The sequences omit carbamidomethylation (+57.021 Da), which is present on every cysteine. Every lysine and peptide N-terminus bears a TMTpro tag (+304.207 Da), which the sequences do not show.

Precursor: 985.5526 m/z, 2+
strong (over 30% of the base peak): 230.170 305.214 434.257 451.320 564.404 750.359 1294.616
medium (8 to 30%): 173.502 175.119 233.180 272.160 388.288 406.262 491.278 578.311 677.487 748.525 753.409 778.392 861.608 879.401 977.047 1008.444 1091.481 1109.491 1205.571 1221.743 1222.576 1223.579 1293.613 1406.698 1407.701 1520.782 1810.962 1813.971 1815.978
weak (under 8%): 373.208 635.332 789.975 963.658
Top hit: EGSGDEETLALLK
Reliability: 0.99
Modified residues: only the fixed ones; Chemical formula: C73[13C]14H146N16[15N]4O30; Monoisotopic mass: 1969.0865 Da; Error: +2.1 ppm; Share of listed intensity explained: 57%; Cleavages seen: 12 of 12; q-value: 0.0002; Observed mass: 1969.091 Da
Peaks accounted for: intact tag (305.214); a1 (406.262); b1 (434.257); y1 (451.320); b2 (491.278); y2 (564.404); b3 (578.311); b4 (635.332); y3 (677.487); y4 (748.525); b5 (750.359); y5 (861.608); b6 (879.401); b7 (1008.444); b8-18 (1091.481); b8 (1109.491); b9 (1222.576); b10 (1293.613); b11 (1406.698)

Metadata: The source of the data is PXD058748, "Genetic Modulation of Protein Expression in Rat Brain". Sample origin: Rattus norvegicus. The sample: material: whole brain. Proteolysis was carried out with trypsin. Instrument: Orbitrap Fusion, HCD.